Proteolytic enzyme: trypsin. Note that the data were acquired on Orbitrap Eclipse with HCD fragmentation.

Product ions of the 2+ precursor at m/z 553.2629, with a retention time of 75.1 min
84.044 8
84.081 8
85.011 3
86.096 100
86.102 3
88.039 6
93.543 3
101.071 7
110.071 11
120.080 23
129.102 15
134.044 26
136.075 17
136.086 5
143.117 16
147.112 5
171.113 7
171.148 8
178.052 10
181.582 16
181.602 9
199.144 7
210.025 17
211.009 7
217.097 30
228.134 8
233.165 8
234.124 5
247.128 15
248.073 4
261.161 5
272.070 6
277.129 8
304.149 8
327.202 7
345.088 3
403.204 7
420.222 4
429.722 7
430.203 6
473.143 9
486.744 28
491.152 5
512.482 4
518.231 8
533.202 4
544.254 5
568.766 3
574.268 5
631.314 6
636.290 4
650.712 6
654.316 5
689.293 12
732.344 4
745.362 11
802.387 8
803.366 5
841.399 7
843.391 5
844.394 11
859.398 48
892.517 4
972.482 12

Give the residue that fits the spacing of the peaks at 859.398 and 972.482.
Gap: 113.084 | Match: leucine or isoleucine (L/I) | Residue mass: 113.084

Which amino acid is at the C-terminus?
Aspartate, D.

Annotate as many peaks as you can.
134.04  y1
247.13  y2
304.15  y3
199.14  b2
327.20  b3
574.27  b5
689.29  b6
859.40  b8
972.48  b9
171.15  a2
544.25  prec-H2O 2+
491.15  int(QC[Carbamidomethyl]SD)
84.04  imm Q-NH3
86.10  imm L/I
88.04  imm D
101.07  imm Q

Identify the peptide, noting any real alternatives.
VVQC[Carbamidomethyl]SDLGLD
Probability correct: 99%

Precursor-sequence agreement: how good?
The computed m/z is 553.2633; the error is therefore -0.8 ppm.

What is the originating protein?
Decorin (DCN, P07585), residues 64 to 73.

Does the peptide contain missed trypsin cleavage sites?
Zero missed sites.

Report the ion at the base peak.
Assignment for m/z 86.096: imm L/I, i.e. the immonium ion of leucine or isoleucine.